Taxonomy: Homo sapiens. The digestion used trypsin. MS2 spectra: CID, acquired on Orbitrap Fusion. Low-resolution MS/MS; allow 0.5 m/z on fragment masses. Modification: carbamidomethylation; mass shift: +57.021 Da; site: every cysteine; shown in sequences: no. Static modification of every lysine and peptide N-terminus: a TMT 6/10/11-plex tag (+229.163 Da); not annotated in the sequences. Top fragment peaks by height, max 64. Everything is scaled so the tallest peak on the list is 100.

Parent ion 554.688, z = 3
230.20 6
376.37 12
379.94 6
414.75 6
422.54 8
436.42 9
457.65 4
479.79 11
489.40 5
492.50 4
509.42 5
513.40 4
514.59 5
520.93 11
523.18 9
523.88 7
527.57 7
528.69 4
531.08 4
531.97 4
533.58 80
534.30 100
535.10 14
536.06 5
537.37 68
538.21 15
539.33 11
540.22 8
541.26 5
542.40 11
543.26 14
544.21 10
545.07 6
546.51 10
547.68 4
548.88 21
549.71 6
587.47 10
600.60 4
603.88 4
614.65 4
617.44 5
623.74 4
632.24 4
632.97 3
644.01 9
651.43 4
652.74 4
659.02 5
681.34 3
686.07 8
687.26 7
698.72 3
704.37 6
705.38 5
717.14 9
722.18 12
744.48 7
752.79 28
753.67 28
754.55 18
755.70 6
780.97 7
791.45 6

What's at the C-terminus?
Lysine, symbol K.

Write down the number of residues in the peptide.
9 residues long.

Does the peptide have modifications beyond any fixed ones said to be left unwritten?
No modifications to list.

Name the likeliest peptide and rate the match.
#1 KGNISSQLK (very high)

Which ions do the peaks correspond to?
y1: 376.37
b4^2: 436.42
b5^2: 479.79
y2: 489.40
b6^2: 523.18
p-H2O^3: 548.88
b1 or b7^2: 587.47
y3: 617.44
b8^2: 644.01
y4: 704.37
y5: 791.45

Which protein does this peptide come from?
Inositol hexakisphosphate kinase 2 (IP6K2, Q9UHH9), residues 166 to 174.

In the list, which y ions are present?
y1, y2, y3, y4 and y5.

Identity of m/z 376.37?
The peak at m/z 376.37 comes from y1, that is, the last residue (K), charge 1+.